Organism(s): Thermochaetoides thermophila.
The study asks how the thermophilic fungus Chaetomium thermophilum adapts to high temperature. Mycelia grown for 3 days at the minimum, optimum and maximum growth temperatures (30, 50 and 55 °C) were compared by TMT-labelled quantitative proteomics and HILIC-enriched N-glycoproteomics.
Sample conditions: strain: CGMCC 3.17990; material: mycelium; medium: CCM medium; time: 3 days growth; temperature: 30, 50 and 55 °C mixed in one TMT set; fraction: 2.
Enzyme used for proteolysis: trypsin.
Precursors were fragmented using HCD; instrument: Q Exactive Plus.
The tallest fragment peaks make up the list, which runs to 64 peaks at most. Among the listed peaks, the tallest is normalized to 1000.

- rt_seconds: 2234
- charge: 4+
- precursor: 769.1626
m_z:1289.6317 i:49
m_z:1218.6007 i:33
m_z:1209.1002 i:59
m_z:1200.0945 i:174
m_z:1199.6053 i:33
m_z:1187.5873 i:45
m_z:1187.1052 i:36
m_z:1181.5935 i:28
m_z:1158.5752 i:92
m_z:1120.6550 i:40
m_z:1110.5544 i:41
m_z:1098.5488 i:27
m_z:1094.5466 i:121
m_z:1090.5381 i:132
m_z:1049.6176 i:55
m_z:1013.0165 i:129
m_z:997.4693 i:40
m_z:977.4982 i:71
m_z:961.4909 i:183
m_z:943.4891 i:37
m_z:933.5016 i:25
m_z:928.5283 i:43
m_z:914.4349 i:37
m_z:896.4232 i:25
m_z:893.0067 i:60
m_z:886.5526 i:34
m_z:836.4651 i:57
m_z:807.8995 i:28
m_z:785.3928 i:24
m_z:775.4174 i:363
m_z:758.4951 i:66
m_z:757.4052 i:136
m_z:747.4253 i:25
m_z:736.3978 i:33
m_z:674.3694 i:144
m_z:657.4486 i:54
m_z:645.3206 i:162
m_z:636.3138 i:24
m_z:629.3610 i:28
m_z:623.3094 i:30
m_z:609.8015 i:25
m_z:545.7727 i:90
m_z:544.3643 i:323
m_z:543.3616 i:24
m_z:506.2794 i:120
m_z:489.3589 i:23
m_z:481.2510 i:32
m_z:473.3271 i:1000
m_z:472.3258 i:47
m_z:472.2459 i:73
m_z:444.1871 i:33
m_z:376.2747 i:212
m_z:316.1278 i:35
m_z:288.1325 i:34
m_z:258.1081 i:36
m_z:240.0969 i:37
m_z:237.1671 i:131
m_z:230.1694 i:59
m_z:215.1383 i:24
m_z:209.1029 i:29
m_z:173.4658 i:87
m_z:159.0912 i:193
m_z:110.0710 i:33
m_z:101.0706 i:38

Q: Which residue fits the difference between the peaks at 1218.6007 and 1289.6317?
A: Delta = 71.0310; match: alanine (A) (residue mass 71.0371).

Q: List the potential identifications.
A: [+229.1629]-FEPATWEQALTEIAHAYQTLAPK[+229.1629]
Estimated probability: 99%

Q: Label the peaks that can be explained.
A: imm Q (101.0706) | imm H (110.0710) | imm W (159.0912) | int AH (209.1029) | int LT (215.1383) | tag ion (230.1694) | y2^2 (237.1671) | int EQ-H2O (240.0969) | int EQ (258.1081) | int TW (288.1325) | int WE (316.1278) | y1 (376.2747) | int WEQ (444.1871) | y2 (473.3271) | b2 (506.2794) | y3 (544.3643) | y9^2 (629.3610) | y4 (657.4486) | b4 (674.3694) | a5 (747.4253) | b5-H2O (757.4052) | y5 (758.4951) | b5 (775.4174) | y13^2 (836.4651) | y6 (886.5526) | y14^2 (893.0067) | y15^2 (928.5283) | a6 (933.5016) | b6-H2O (943.4891) | b6 (961.4909) | b15^2 (977.4982) | b16^2 (1013.0165) | y7 (1049.6176) | b7 (1090.5381) | b17^2 (1094.5466) | y8 (1120.6550) | b18^2 (1158.5752) | b19-H2O^2 (1200.0945) | b19^2 (1209.1002) | b8 (1218.6007) | b9 (1289.6317)

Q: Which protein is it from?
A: NADH-ubiquinone oxidoreductase 78 kDa subunit, mitochondrial (CTHT_0005960, G0RYA1, Chaetomium thermophilum), residues 325 to 347.

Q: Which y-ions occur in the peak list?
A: y1, y2, y3, y4, y5, y6, y7, y8, y9, y13, y14 and y15.

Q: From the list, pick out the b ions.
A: b2, b4, b5, b6, b7, b8, b9, b15, b16, b17, b18 and b19.